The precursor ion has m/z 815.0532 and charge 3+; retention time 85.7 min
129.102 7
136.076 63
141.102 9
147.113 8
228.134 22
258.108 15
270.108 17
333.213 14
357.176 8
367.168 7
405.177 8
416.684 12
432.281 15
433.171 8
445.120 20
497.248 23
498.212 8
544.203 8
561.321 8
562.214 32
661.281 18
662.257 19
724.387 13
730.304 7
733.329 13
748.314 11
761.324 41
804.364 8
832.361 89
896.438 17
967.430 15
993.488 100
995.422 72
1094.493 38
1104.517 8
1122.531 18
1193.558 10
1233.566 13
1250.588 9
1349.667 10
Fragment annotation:
ion	m/z
y_9+	993.488
b_8+	832.361
b_9+	995.422
immonium Y	136.076
b_7+	761.324
b_10+	1094.493
int. PGDYE	562.214
y_9++	497.248
int. VQ	228.134
b_6+	662.257
y_10+	1122.531
int. PGDYEV	661.281
int. PGD	270.108
y_8+	896.438
y_4+	432.281
a_9+	967.430
int. QE	258.108
y_3+	333.213
y_6+	724.387
a_7+	733.329
y_11-NH3+	1233.566
b_8++	416.684
y_12+	1349.667
b_11+	1193.558
y_11+	1250.588
int. PGDY	433.171
y_5+	561.321
y_10-H2O+	1104.517
b_9++	498.212
int. VQE	357.176
a_8+	804.364
y_1+	147.113
y_1-H2O+	129.102
Ranking:
1. [Carbamidomethyl]-KDGSC[Carbamidomethyl]GVAYVVQEPGDYEVSVK (confidence 55%)
2. K[Carbamidomethyl]DGSC[Carbamidomethyl]GVAYVVQEPGDYEVSVK (confidence 10%)
The fragments leave the site open.
Measured neutral mass: 2442.138 Da

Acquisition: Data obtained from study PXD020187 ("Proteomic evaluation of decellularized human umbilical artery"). Sample origin: Homo sapiens. Sample details: material: umbilical artery; treatment: native (not decellularized). The peptides result from digestion with trypsin. Spectra were recorded on LTQ using HCD fragmentation.